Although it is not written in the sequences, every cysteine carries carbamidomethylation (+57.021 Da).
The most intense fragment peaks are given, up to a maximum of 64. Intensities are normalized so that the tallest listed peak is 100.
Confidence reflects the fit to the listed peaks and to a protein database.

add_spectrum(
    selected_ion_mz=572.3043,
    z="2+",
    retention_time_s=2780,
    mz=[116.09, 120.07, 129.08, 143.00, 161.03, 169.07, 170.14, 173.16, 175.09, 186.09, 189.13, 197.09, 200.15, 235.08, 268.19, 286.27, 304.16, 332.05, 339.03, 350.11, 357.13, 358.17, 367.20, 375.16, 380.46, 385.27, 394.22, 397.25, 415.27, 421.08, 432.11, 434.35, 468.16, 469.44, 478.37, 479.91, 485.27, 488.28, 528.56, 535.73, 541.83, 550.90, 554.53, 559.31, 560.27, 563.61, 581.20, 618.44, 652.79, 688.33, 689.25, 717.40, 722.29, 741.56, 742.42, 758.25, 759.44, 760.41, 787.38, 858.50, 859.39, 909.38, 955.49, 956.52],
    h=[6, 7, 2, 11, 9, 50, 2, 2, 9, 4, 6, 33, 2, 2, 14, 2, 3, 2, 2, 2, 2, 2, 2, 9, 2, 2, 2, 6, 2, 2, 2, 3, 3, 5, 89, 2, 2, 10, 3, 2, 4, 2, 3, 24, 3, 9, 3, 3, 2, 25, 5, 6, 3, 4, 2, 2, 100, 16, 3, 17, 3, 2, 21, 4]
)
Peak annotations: 175.09 y1 | 304.16 y2 | 375.16 y3 | 488.28 y4 | 559.31 y5 | 688.33 y6 | 759.44 y7 | 858.50 y8 | 955.49 y9 | 478.37 y9++ | 189.13 b2 | 268.19 b3-H2O | 367.20 b4-H2O | 161.03 a2 | 563.61 prec-H2O++ | 560.27 y5 isotope | 689.25 y6 isotope | 760.41 y7 isotope | 859.39 y8 isotope | 956.52 y9 isotope
Proposed peptide: STPVAEALAER (0.99)
Mods: none
Elemental formula: C48H82N14O18
Share of listed intensity explained: 64%
Backbone bonds with an ion: 9 of 10
Neutral mass: 1142.594 Da
Residues whose order the peaks leave open: S1-T2

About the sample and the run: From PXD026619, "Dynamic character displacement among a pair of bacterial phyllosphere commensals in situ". Species in the dataset: Rhizobium sp. Leaf68 and Sphingomonas sp. Leaf257. The sample was digested using trypsin. Fragmentation was carried out by HCD, with Orbitrap Fusion as the instrument. Fragment m/z values are accurate only to about 0.5.